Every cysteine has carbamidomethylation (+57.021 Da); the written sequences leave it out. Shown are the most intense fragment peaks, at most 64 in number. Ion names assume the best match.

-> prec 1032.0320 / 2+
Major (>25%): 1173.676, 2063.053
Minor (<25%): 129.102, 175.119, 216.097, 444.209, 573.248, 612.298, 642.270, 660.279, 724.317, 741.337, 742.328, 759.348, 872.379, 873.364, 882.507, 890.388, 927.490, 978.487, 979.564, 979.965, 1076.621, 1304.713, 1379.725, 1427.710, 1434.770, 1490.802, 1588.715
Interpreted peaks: y1 = 175.119 | y8 = 882.507 | y9 = 979.564 | y10 = 1076.621 | y11 = 1173.676 | y12 = 1304.713 | y14 = 1490.802 | b2 = 216.097 | b4 = 444.209 | b5 = 573.248 | b6 = 660.279 | b7 = 759.348 | b8 = 890.388 | b6-18 = 642.270 | b7-18 = 741.337 | b7-17 = 742.328 | b8-18 = 872.379 | b8-17 = 873.364 | precursor = 2063.053
Putative peptide: TNLDESVMPPPPPQTGVKR
Match probability: 99%
Could also be: none
Elemental formula: C89H147N25O29S
Calculated monoisotopic mass: 2062.0517 Da
Backbone bonds with an ion: 10 of 18
Stretches of unproven order: T1-N2, L3-D4, P12-K18

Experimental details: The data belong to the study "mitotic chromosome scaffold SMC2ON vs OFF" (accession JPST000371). Taxonomy: Gallus gallus. The study compares the protein composition of mitotic chromosome scaffolds from chicken cells with the condensin subunit SMC2 switched on or off. It uses SILAC labelling so that both conditions are mixed and quantified within the same runs. Recorded for this sample: material: mitotic chromosome scaffold; silac mix: SMC2 on versus SMC2 off. Proteolysis: trypsin. The instrument used was LTQ Orbitrap Velos.